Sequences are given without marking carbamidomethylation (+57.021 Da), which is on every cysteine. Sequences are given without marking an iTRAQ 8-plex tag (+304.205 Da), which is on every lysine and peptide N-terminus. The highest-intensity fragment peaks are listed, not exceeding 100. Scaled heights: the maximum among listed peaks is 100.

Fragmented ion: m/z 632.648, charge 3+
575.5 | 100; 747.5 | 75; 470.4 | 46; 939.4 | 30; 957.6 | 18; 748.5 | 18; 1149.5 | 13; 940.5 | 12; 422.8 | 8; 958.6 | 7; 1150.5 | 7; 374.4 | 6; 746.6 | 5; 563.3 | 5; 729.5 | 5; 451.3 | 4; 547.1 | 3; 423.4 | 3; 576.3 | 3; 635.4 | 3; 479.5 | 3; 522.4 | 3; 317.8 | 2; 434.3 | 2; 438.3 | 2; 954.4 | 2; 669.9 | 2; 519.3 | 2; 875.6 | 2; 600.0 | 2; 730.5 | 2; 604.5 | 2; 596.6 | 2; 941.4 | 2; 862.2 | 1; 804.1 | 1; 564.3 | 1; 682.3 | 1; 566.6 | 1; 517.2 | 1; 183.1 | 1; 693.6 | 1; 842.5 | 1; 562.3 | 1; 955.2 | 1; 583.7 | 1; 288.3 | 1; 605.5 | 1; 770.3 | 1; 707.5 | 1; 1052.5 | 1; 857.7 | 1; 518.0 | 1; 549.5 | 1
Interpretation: EEAIPLPCM[+15.9949]CVTR
Confidence: almost certain
Formula: C72[13C]7H134N21[15N]O25S3
Theoretical neutral mass: 1894.9258 Da
Intensity explained: 85%
Observed mass: 1894.922 Da
Stretches of unproven order: P7-R13
Annotated peaks: y9^2 = 575.5; b4 = 747.5; y7^2 = 470.4; y7 = 939.4; b6 = 957.6; b4+i = 748.5; y9 = 1149.5; y7+i = 940.5; b5^2 = 422.8; b6+i = 958.6; y9+i = 1150.5; b4^2 = 374.4; b2 = 563.3; b4-H2O = 729.5; b6^2 = 479.5; b3^2 = 317.8; b1 = 434.3; b4-H2O+i = 730.5; b2+i = 564.3

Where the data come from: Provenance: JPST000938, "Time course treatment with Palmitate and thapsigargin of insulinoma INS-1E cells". The sample material stems from Rattus rattus. Protein digestion was performed with trypsin. Fragmentation by CID; spectra measured on LTQ Orbitrap Velos. Fragment masses are of low resolution, good to about 0.5 m/z.